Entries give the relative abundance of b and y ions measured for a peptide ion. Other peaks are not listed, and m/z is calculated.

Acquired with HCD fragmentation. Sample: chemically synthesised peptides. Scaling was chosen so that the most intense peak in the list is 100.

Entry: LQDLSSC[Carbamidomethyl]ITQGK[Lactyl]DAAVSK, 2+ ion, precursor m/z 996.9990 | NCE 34
147.113 17 y1
234.145 38 y2
242.150 40 b2
333.213 19 y3
357.177 100 b3
404.250 20 y4
470.261 10 b4
475.287 24 y5
557.293 7 b5
590.314 24 y6
790.430 9 y7
847.452 44 y8
975.511 18 y9
1076.558 62 y10
1189.642 19 y11
1203.567 4 b11

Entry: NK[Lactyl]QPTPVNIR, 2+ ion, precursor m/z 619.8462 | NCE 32
175.119 13 y1
288.203 2 y2
299.687 2 y5(2+)
315.166 63 b2
350.211 1 y6(2+)
398.737 2 y7(2+)
402.246 5 y3
443.225 23 b3
501.314 1 y4
598.367 16 y5
641.325 1 b5
699.415 26 y6
796.468 100 y7
924.526 22 y8
1124.642 1 y9

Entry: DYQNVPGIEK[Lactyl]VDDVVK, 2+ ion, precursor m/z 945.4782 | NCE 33
147.113 5 y1
246.181 4 y2
279.098 11 b2
345.250 2 y3
407.156 19 b3
460.277 3 y4
521.199 30 b4
575.304 6 y5
620.267 24 b5
635.848 5 y11(2+)
674.372 5 y6
874.488 4 y7
1003.531 8 y8
1116.615 2 y9
1173.636 4 y10
1270.689 100 y11
1369.757 2 y12
1483.800 1 y13

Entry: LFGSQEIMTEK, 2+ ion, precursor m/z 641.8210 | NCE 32
147.113 32 y1
261.160 18 b2
276.155 13 y2
311.167 3 y5(2+)
318.181 10 b3
377.203 31 y3
405.213 10 b4
439.718 4 y7(2+)
508.244 28 y4
533.272 2 b5
585.279 9 y10(2+)
621.328 17 y5
662.314 4 b6
750.370 22 y6
906.439 3 b8
965.461 20 y8
1007.487 2 b9
1022.482 100 y9
1136.529 5 b10
1169.551 16 y10

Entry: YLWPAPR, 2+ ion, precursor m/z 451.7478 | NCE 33
175.119 19 y1
220.634 3 y4(2+)
272.172 11 y2
277.155 8 b2
343.209 5 y3
440.262 100 y4
463.234 2 b3
626.341 40 y5
739.425 5 y6

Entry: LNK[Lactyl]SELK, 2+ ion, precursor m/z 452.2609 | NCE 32
147.113 35 y1
228.134 23 b2
258.145 1 b4(2+)
260.197 31 y2
338.697 3 y5(2+)
389.239 8 y3
395.719 6 y6(2+)
428.250 15 b3
476.271 40 y4
515.282 2 b4
644.325 5 b5
676.388 69 y5
757.409 2 b6
790.430 100 y6

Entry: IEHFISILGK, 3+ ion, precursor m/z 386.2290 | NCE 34
147.113 32 y1
204.134 100 y2
243.134 4 b2
317.218 70 y3
380.193 67 b3
430.302 7 y4
517.334 20 y5
527.261 22 b4
630.419 5 y6
640.345 4 b5
727.377 4 b6
777.487 7 y7

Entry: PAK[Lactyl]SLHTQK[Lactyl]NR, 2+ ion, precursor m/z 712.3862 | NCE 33
169.097 10 b2
175.119 16 y1
369.213 54 b3
456.245 21 b4
489.278 9 y3
528.283 13 y8(2+)
617.337 20 y4
628.341 58 y9(2+)
663.860 22 y10(2+)
706.388 22 b6
718.384 54 y5
855.443 100 y6
968.527 30 y7
1055.559 86 y8
1255.675 26 y9
1326.712 12 y10

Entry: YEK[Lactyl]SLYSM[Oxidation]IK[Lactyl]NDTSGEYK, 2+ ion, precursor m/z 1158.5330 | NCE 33
147.113 31 y1
293.113 27 b2
310.176 55 y2
493.229 100 b3
496.240 19 y4
580.261 20 b4
583.272 24 y5
684.320 67 y6
799.347 55 y7
913.390 73 y8
1113.506 66 y9
1226.590 19 y10
1460.657 25 y12

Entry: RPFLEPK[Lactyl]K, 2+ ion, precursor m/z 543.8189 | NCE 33
147.113 45 y1
254.161 6 b2
322.182 4 b5(2+)
347.229 20 y2
401.230 4 b3
417.242 2 y6(2+)
444.282 64 y3
465.768 3 y7(2+)
470.766 1 b7(2+)
514.314 13 b4
573.324 2 y4
643.356 100 b5
686.408 3 y5
740.409 21 b6
833.477 2 y6
930.529 11 y7
940.525 45 b7